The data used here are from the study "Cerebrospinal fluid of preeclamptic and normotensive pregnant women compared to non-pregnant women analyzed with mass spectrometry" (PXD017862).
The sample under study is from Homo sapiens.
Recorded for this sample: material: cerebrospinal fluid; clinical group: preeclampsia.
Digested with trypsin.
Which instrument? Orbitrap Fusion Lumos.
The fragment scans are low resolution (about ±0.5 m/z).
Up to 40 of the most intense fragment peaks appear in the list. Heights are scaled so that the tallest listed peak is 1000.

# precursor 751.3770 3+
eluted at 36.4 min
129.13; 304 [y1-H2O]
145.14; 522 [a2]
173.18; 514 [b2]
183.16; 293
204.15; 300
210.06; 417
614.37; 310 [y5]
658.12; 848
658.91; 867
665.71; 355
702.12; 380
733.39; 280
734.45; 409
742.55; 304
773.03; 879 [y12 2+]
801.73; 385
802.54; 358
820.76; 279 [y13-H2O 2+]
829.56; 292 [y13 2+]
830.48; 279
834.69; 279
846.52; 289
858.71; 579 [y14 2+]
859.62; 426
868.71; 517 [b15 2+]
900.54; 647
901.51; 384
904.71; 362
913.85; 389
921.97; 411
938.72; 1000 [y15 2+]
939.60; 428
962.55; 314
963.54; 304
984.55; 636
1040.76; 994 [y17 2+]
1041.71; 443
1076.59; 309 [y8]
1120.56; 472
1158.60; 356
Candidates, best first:
  TAGFC(+57.02)GNPSFHLYWPNKKK: 0.99
Elemental formula: C105H150N28O26S
Bond coverage: 8 of 18
Protein's organism: Homo sapiens